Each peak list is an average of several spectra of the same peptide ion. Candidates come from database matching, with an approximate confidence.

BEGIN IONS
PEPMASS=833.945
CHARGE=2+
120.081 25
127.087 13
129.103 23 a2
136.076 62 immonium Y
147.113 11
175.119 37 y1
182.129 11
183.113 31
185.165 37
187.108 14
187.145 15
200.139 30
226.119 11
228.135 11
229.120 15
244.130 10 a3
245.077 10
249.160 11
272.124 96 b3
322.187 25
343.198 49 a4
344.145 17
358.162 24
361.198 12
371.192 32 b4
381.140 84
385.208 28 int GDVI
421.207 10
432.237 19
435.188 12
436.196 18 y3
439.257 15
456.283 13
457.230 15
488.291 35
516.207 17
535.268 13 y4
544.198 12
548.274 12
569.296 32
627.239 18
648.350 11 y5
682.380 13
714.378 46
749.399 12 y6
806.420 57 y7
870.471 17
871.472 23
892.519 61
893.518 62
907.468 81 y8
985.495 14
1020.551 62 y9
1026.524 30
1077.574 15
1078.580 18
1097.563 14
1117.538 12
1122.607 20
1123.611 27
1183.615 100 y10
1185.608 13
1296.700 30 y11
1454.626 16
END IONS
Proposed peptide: VGDVIYLTGTLVTC(+57.02)R
Reliability: near certain
PTMs: carbamidomethylation on C14
Formula: C73H123N19O23S
Share of listed intensity explained: 42%
Backbone bonds with an ion: 11 of 14
Source protein: L(+)-tartrate dehydratase subunit beta (ttdB, P0AC35)
Position in protein: 19-33
Order not fixed by the main ion series: V1-D3, T13-C14

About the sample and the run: Species sampled: Escherichia coli. The fragmentation method was HCD.